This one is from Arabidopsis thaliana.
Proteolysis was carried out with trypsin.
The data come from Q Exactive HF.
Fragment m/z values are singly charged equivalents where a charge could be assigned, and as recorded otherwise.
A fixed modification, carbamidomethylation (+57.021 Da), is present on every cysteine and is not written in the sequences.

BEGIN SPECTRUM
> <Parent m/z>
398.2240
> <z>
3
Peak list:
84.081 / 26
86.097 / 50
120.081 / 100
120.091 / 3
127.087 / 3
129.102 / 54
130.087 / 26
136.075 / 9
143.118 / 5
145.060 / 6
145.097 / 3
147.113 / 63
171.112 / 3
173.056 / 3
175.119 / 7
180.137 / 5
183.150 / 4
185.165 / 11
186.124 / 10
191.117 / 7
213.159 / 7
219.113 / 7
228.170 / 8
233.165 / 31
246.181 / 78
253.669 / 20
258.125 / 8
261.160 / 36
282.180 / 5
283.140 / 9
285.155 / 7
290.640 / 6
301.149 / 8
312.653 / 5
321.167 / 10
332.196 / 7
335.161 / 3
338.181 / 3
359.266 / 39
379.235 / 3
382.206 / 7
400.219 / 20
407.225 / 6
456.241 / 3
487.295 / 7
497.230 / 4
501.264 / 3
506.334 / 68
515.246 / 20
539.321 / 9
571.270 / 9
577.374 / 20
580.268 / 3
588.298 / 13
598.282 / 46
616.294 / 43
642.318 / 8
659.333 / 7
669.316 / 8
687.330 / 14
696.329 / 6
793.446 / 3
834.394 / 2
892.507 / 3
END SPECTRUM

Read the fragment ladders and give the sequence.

Precursor neutral mass is 1191.650 Da (m/z 398.2240, charge state 3+).

y ions read from the C-terminal end; the starting point is water plus a proton (19.018):
y1 147.113: +128.095 = K
y2 246.181: +99.068 = V
y3 359.266: +113.085 = L/I
y4 506.334: +147.068 = F
y5 577.374: +71.040 = A
y7 793.446: +216.072 = possibly D + T, or E + S
y8 892.507: +99.061 = V
The whole peptide (MH+) lies 300.15 above the last y ion, matching a gap (residues unknown)

b-ion series, N-terminus onward, starting at 1.007 (a proton):
b2 173.056: +172.049 = possibly D + G
b3 301.149: +128.093 = K
b4 400.219: +99.070 = V
b5 515.246: +115.027 = D
b6 616.294: +101.048 = T
b7 687.330: +71.036 = A
b8 834.394: +147.064 = F
How far from the last b ion to MH+ minus water? 340.25 = a gap (residues unknown)

Sequence with mass gaps: [172.049]KVDTAFLVK. L is written for L/I.

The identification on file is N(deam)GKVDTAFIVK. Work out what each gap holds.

172.049: N(deam)G, 172.048 by calculation
Peptide mass: 1191.650 Da (calculated).

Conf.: firm
Peaks accounted for: imm K-NH3 (84.081), imm L/I (86.097), imm F (120.081), y1-H2O (129.102), y1-NH3 (130.087), a2 (145.060), y1 (147.113), b2 (173.056), y3(2+) (180.137), internal-IV-CO (185.165), internal-GK (186.124), internal-AF-CO (191.117), internal-IV (213.159), internal-AF (219.113), y2-H2O (228.170), internal-FI-CO (233.165), y2 (246.181), y4(2+) (253.669), b5(2+) (258.125), internal-FI (261.160), b3-H2O (283.140), b3 (301.149), internal-AFI (332.196), b7-H2O(2+) (335.161), y3 (359.266), b4-H2O (382.206), b4 (400.219), b5-H2O (497.230), y4 (506.334), b5 (515.246), y10(2+) (539.321), y5 (577.374), a6 (588.298), b6-H2O (598.282), b6 (616.294), a7 (659.333), b7-H2O (669.316), b7 (687.330), y7 (793.446), b8 (834.394), y8 (892.507)